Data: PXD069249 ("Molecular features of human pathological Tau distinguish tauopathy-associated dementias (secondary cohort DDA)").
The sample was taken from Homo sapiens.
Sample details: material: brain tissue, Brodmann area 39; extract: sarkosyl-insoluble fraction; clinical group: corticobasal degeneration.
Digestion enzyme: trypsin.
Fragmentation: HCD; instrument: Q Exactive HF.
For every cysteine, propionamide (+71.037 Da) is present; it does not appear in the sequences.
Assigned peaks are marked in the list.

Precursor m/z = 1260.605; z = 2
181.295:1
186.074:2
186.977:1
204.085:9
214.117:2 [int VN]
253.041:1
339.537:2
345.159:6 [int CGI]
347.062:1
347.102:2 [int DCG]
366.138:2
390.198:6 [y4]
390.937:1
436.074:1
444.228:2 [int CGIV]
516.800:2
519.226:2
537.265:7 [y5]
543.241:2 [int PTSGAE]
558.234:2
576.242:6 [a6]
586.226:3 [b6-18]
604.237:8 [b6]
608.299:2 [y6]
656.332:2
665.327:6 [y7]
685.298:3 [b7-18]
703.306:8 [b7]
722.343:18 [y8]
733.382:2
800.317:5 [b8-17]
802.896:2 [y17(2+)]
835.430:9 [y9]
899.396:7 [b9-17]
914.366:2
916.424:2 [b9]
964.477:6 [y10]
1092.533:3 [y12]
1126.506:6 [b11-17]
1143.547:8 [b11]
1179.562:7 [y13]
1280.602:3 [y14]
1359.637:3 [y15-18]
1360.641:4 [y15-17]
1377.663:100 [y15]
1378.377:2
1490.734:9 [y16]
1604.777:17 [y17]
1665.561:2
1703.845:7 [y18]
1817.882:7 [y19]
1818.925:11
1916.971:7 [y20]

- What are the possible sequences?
    GSDCGIVNVNIPTSGAEIGGAFGGEK (99%)

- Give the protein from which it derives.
  Alpha-aminoadipic semialdehyde dehydrogenase (ALDH7A1, P49419), residues 475 to 500.

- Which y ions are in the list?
  y4, y5, y6, y7, y8, y9, y10, y12, y13, y14, y15, y16, y17, y18, y19 and y20.

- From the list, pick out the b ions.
  b6, b7, b9 and b11.

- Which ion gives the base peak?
  The m/z 1377.663 peak is y15, meaning the last 15 residues (PTSGAEIGGAFGGEK), charge 1+.